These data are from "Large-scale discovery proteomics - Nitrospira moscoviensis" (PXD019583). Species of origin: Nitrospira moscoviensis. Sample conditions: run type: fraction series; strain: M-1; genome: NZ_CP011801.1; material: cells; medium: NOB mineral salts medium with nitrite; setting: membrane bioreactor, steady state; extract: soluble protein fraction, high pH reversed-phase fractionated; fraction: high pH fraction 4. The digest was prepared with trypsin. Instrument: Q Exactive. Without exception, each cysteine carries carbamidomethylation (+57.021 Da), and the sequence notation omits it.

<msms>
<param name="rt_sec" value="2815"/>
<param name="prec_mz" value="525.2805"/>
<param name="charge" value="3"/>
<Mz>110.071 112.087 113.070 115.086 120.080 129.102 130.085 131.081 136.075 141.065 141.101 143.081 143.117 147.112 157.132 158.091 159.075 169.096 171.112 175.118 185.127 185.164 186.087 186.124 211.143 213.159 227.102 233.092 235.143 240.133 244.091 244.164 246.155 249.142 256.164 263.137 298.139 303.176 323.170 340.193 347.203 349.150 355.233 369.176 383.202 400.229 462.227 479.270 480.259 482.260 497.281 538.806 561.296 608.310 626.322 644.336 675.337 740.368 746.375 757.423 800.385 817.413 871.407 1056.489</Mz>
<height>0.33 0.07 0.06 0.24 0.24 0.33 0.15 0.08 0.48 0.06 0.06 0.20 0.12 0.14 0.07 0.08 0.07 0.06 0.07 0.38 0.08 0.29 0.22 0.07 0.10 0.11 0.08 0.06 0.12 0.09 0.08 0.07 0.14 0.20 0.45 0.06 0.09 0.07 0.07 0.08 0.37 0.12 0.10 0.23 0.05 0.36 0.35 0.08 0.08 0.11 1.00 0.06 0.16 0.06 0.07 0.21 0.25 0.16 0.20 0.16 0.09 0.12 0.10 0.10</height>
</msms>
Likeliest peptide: KFPEAALAANVDTAR
Confidence: very high, 99%
Calculated monoisotopic mass: 1572.8260 Da
Bond coverage: 9 of 14
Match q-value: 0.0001
Protein's organism: Nitrospira moscoviensis
Precursor neutral mass: 1572.820 Da
Order not fixed by the main ion series: K1-A6
Fragment assignments: 112.087 [Imm-R-NH3], 120.080 [Imm-F], 158.091 [y1-NH3], 175.118 [y1], 246.155 [y2], 298.139 [PEA internal], 347.203 [y3], 369.176 [PEAA internal], 462.227 [y4], 482.260 [PEAAL internal], 561.296 [y5], 626.322 [b6-H2O], 644.336 [b6], 675.337 [y6], 746.375 [y7], 757.423 [b7], 800.385 [y8-NH3], 817.413 [y8]
Probably mixed in: AALVYGQMNEPPGAR, charge 3, m/z 525.26; its peaks: 143.081 [b2], 256.164 [b3], 303.176 [y3], 355.233 [b4], 400.229 [y4], 497.281 [y5], 740.368 [y7], 871.407 [y8], 1056.489 [y10]